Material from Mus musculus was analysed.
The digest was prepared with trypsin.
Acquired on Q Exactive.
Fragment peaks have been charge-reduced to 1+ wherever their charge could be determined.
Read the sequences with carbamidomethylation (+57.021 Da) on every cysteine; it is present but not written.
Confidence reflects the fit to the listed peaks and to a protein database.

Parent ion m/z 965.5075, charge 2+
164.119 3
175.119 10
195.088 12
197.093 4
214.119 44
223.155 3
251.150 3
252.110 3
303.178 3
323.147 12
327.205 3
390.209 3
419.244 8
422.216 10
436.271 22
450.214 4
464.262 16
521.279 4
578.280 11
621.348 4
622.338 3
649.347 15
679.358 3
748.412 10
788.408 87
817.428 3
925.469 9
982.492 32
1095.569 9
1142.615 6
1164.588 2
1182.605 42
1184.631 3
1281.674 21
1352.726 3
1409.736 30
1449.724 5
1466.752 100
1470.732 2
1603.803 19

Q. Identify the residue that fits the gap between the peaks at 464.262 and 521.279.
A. A residue mass of 57.021, that of glycine (G), matches the observed gap of 57.017.

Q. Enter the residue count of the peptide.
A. It contains 20 residues.

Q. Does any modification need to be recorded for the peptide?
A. No, none to report.

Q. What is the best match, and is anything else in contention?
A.
1. VNIHGGAVSLGHPIGMSGAR [confident]

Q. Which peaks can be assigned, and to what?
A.
y1 175.119
int. HG 195.088
b2-NH3 197.093
b2 214.119
int. IH-CO 223.155
int. IH 251.150
int. HGG 252.110
y3 303.178
int. HGGA 323.147
b3 327.205
y4 390.209
int. NIHG 422.216
b4 464.262
b5 521.279
y6 578.280
a7 621.348
b7 649.347
b8 748.412
y8 788.408
b9-H2O 817.428
y9 925.469
y10 982.492
y11 1095.569
b12 1142.615
y12-H2O 1164.588
y12 1182.605
y13 1281.674
b14 1352.726
y15 1409.736
y16-NH3 1449.724
y16 1466.752
y17 1603.803

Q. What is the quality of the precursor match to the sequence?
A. That is an error of +0.1 ppm, since the calculated m/z is 965.5074.

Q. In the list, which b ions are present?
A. b2, b3, b4, b5, b7, b8, b12 and b14.